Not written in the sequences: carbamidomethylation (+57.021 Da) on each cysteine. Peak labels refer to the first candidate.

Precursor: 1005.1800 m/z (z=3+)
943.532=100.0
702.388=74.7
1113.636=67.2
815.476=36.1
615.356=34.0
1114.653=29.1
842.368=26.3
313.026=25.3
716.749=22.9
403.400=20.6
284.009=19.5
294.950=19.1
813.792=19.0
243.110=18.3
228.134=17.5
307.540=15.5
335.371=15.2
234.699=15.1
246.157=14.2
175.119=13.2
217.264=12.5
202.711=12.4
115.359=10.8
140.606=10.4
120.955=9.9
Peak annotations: y1 +R 175.119, y2 +A 246.157, y6 615.356, y7 +S 702.388, y8 +L 815.476, y9 +Q 943.532, y11 +GI 1113.636, b2 +VQ 228.134, QN internal 243.110
First choice: VQNTSLEAIVQNASSDNQGIQLSAVQAAR via the M+1 peak, possible; alternatively VQNTSLEAIVQN(+0.98)ASSDNQGIQLSAVQAAR, unlikely; alternatively VQN(+0.98)TSLEAIVQNASSDNQGIQLSAVQAAR, unlikely; alternatively VQNTSLEAIVQNASSDN(+0.98)QGIQLSAVQAAR, unlikely
Observed mass: 3012.518 Da (M+1 peak)

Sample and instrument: The sample under study is from Homo sapiens. Enzymatic digestion was performed using trypsin. Fragmented using HCD.